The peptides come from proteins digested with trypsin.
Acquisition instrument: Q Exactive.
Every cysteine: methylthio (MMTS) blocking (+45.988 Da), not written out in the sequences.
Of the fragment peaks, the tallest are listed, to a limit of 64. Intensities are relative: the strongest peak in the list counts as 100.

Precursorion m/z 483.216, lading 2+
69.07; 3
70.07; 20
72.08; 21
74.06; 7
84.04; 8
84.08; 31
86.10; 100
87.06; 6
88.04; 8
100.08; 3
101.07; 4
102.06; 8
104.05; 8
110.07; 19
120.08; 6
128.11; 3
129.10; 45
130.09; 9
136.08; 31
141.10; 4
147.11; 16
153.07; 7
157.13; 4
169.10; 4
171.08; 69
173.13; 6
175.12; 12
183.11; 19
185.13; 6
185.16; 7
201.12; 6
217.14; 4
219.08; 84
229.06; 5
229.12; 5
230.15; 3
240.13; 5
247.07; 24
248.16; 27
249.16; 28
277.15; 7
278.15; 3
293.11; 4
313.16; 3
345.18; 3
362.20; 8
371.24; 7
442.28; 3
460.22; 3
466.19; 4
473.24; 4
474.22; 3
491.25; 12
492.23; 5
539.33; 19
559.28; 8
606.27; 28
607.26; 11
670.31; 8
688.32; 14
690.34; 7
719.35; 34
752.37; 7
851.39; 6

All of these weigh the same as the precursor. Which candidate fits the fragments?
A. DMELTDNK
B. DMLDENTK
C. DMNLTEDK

B, that is, DMLDENTK. Matched b and y ion counts: 3 for A, 7 for B and 4 for C.

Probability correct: 99%
Ions assigned:
147.11,y1+
248.16,y2+
362.20,y3+
491.25,y4+
606.27,y5+
719.35,y6+
247.07,b2+
129.10,y1-H2O+
130.09,y1-NH3+
230.15,y2-H2O+
345.18,y3-NH3+
473.24,y4-H2O+
229.06,b2-H2O+
88.04,a1+
219.08,a2+
201.12,internal LD-CO
229.12,internal LD
74.06,imm. T
84.04,imm. E-H2O
84.08,imm. K-NH3
86.10,imm. L/I
87.06,imm. N
102.06,imm. E
104.05,imm. M